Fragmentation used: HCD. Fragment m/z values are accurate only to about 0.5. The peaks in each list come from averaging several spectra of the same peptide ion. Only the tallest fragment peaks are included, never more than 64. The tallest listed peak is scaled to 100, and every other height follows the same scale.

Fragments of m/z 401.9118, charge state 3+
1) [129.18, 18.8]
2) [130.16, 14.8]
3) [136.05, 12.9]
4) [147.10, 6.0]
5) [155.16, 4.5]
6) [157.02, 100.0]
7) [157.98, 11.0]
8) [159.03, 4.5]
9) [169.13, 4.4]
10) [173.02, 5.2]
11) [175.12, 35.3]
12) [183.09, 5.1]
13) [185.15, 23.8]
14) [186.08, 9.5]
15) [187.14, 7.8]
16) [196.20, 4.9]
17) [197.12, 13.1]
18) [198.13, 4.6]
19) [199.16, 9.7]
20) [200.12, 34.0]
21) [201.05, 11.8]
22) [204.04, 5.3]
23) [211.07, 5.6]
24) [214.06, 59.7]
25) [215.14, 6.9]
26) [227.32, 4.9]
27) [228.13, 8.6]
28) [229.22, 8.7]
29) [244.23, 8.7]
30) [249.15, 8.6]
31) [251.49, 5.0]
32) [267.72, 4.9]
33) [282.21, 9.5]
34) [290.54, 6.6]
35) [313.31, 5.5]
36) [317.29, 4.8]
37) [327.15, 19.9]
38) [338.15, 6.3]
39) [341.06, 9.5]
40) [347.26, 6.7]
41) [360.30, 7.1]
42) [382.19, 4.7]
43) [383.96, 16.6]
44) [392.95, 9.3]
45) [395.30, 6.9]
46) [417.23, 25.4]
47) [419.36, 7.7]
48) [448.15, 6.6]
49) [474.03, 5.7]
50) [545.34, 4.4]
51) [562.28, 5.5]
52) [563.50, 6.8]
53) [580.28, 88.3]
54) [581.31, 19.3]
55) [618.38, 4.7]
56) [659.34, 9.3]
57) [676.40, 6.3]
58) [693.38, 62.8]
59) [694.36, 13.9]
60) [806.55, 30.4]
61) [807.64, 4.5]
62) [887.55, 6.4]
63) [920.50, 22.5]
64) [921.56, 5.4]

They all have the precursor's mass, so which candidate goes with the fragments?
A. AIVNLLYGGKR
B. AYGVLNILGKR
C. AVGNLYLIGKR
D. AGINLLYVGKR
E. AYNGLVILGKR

Which one? A, AIVNLLYGGKR. Counting the matched b and y ions gives 10 for A, 3 for B, 4 for C, 3 for D and 3 for E.

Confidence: 0.99
Fragment ions: 157.02 [a2+ or y1-H2O+] | 580.28 [y5+] | 693.38 [y6+] | 175.12 [y1+] | 806.55 [y7+] | 417.23 [y4+] | 185.15 [b2+] | 920.50 [y8+] | 581.31 [y5+ isotope] | 694.36 [y6+ isotope] | 136.05 [imm Y] | 360.30 [y3+] | 347.26 [y6++] | 676.40 [y6-NH3+] | 921.56 [y8+ isotope] | 807.64 [y7+ isotope]